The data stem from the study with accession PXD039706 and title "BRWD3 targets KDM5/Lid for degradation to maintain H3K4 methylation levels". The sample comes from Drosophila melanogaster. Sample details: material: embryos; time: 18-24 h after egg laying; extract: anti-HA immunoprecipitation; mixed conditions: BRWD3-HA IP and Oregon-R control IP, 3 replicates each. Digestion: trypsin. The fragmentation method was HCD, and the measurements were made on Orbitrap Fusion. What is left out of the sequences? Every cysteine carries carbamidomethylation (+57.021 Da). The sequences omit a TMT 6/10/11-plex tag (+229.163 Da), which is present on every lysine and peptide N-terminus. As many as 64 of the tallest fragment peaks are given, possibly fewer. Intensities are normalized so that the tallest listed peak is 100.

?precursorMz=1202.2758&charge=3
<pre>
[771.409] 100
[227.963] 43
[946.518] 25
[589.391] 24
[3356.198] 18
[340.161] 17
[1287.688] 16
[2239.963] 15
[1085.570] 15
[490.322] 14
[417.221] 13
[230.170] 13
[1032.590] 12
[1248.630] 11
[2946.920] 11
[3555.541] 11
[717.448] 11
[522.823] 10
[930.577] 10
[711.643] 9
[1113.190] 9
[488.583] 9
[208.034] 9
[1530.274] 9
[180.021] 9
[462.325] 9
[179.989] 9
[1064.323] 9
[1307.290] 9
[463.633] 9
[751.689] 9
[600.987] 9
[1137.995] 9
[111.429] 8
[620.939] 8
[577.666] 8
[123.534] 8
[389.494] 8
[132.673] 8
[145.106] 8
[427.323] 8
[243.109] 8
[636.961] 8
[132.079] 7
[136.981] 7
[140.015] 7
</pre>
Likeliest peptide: FLVQNDLNNQNINNPNQFYNSLPGTVNQR, probability 0.90
Elemental formula: C154[13C]4H243N46[15N]O50; Calculated mass: 3603.8021 Da; Precursor mass error: +0.9 ppm; Matched intensity: 44%; Backbone bonds with an ion: 9 of 28; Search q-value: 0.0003; Neutral mass: 3603.806 Da; Residues whose order the peaks leave open: F1-L2, N5-D6, L7-N9, Q10-F18, N20-L22, P23-V26, N27-R29
Annotated peaks: tag ion at 230.17, internal-PNQ at 340.16, y3+ at 417.22, a2+ at 462.33, b2+ at 490.32, b3+ at 589.39, b4+ at 717.45, y7+ at 771.41, b6+ at 946.52, y10+ at 1085.57, y11+ at 1248.63, b9+ at 1287.69